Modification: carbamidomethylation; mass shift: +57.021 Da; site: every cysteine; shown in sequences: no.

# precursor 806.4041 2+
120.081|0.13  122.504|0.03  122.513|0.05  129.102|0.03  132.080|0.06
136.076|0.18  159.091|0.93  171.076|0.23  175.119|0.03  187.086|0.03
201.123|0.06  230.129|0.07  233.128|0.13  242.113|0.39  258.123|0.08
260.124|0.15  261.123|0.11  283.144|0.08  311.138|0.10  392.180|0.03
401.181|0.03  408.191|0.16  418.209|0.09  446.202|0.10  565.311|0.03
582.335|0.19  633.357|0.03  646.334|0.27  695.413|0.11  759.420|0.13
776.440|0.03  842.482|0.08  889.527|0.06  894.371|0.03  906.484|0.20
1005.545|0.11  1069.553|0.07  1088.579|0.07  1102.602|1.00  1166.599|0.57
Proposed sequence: STAWPYFLPM[+15.9949]LNR
ID confidence: 99%
Molecular formula: C76H110N18O19S
Calculated mass: 1610.7915 Da
Share of listed intensity explained: 89%
Cleavages seen: 7 of 12
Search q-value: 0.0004
Protein's organism: Mus musculus
Neutral mass: 1610.794 Da
Order taken from the database: S1-A3, P9-N12
Annotated peaks: 1102.602 (y9-CH4SO), 159.091 (W immonium), 1166.599 (y9), 242.113 (b3-H2O), 646.334 (y5), 171.076 (b2-H2O), 906.484 (y7), 582.335 (y5-CH4SO), 136.076 (Y immonium), 408.191 (internal-PYF), 260.124 (b3), 120.081 (F immonium), 233.128 (internal-PY-CO), 759.420 (y6), 1005.545 (y8-CH4SO), 261.123 (internal-PY), 311.138 (internal-YF), 446.202 (b4), 418.209 (a4), 842.482 (y7-CH4SO), 283.144 (internal-YF-CO), 258.123 (internal-AW), 1069.553 (y8), 230.129 (internal-AW-CO), 175.119 (y1)

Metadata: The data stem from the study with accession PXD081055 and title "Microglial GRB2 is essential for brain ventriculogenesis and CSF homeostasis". Biological source: Mus musculus. Conditions of this sample: material: whole brain; genotype: microglia-specific Grb2 knockout (Cx3cr1-Cre Grb2 fl/fl); health: hydrocephalus. Protein digestion was performed with trypsin. Acquisition details: instrument Q Exactive Plus, fragmentation HCD.